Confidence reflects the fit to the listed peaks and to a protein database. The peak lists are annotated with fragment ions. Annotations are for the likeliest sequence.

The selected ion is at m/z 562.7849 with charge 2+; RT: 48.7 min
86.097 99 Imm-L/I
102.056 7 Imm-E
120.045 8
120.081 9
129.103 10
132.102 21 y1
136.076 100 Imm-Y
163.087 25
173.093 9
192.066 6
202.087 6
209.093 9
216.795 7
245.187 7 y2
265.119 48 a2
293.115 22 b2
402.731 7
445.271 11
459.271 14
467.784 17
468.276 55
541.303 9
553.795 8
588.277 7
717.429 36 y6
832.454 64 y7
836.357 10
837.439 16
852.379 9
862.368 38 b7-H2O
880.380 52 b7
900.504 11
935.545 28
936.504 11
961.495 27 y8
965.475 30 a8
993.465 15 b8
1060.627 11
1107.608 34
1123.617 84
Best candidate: YEDQRSTIL 0.99
Mods: none; Chemical formula: C48H77N13O18; Intensity explained: 57%; Backbone bonds with an ion: 5 of 8; Protein: RNA-binding motif protein, X-linked 2 (RBMX2, Q9Y388); Position in protein: 84-92; Measured neutral mass: 1123.555 Da

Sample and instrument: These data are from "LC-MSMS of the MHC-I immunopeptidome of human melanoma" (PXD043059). The sample was prepared from Homo sapiens. Experimental condition: extract: MHC class I immunoprecipitated peptides. The peptides were not produced by a protease digestion step. Measurements were performed with orbitrap as the instrument.